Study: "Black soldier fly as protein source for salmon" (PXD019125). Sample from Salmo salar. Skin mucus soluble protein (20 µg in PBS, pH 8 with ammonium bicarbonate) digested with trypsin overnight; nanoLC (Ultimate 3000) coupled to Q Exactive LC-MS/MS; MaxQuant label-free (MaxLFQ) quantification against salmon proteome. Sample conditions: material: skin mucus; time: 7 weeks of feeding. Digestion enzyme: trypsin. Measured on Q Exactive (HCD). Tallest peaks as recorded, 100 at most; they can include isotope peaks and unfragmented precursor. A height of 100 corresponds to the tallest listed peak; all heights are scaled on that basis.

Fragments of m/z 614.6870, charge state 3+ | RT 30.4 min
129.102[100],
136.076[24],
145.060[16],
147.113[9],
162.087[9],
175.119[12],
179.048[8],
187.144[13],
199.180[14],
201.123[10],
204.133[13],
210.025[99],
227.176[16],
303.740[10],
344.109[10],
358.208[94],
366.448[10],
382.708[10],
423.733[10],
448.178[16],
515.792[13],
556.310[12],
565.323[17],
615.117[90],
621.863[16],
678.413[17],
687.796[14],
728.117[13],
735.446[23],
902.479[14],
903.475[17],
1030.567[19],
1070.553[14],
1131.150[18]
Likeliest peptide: SGQTLIIVKGMKDIPGGK
Confidence: 99%
PTMs: none
Elemental formula: C81H144N22O24S
Mass error: -2.9 ppm
Share of listed intensity explained: 43%
Bonds covered: 9 of 17
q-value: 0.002
Order taken from the database: S1-G2, Q3-L5, G10-I14, P15-G16
Identified fragments: y(1)+ = 147.113, y(2)+ = 204.133, y(4)+ = 358.208, y(9)+ = 902.479, y(10)+ = 1030.567, y(10)++ = 515.792, y(11)++ = 565.323, y(12)++ = 621.863, y(13)++ = 678.413, b(2)+ = 145.060, y(1)-H2O+ = 129.102, b(11)-NH3++ = 556.310